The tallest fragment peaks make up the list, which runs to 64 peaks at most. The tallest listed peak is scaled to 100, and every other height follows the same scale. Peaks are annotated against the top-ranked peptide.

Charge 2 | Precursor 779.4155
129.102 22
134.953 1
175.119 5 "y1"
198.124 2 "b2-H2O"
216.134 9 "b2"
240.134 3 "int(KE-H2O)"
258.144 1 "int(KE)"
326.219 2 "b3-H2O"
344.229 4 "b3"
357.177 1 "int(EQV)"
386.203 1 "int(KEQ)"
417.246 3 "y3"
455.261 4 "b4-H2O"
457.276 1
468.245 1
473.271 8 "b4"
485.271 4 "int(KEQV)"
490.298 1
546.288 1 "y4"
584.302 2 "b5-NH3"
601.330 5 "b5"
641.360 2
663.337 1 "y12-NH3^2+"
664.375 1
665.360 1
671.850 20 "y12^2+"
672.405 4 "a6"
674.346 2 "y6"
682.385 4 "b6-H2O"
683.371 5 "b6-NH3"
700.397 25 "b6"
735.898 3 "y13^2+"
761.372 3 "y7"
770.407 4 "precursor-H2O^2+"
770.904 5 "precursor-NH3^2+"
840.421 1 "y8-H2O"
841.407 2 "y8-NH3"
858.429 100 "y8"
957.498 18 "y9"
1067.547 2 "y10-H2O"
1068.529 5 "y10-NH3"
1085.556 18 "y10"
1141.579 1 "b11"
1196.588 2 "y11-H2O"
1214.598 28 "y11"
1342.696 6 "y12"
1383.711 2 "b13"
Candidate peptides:
#1 SKKEQVPSGAELER: 99%
Modifications: none | Monoisotopic mass: 1556.8158 Da | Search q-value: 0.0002 | Neutral mass: 1556.816 Da

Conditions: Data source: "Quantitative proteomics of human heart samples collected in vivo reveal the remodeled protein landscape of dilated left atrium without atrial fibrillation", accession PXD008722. Taxon: Homo sapiens. Recorded for this sample: material: right atrium biopsy; clinical group: mitral valve regurgitation; fraction: 11. Proteolysis was carried out with trypsin. Acquisition details: instrument Q Exactive, fragmentation HCD.